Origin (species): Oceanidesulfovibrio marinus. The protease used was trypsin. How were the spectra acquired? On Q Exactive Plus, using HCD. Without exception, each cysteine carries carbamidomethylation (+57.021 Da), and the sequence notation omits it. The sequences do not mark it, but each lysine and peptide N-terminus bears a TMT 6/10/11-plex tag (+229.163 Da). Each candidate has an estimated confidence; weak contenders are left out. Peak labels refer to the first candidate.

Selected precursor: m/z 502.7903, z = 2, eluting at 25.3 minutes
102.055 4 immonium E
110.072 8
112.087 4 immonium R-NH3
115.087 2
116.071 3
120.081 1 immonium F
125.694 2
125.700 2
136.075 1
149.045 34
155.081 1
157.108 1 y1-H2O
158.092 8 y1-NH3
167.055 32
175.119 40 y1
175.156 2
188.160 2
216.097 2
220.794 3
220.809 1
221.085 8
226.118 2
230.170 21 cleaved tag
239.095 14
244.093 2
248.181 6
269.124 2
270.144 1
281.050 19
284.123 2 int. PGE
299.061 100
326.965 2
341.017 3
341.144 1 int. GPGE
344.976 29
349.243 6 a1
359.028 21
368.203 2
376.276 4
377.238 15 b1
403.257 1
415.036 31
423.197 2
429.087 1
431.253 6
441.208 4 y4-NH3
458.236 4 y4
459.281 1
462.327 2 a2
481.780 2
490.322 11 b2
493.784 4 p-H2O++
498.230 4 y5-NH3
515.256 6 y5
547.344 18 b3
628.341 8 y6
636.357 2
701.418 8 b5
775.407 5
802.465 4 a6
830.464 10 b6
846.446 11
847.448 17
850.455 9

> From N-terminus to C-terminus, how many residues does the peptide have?
Number of residues: 7.

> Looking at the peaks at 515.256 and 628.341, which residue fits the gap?
Taking the difference yields 113.085, in agreement with leucine or isoleucine (L/I), residue mass 113.084.

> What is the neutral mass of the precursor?
Applying (m/z − 1.00728) × 2 yields 1003.566 Da.

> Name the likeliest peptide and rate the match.
FLGPGER
Chance of being right: 98%
Other candidates: nothing close

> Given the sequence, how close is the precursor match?
The mass error is +0.7 ppm, as the calculated m/z is 502.7900.

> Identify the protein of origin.
4-hydroxy-tetrahydrodipicolinate reductase (dapB, A0ABX6NEU1), residues 214 to 220.

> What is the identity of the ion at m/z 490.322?
The ion observed at m/z 490.322 is b2. It represents the first 2 residues (FL), charge 1+.

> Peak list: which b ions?
b1, b2, b3, b5 and b6.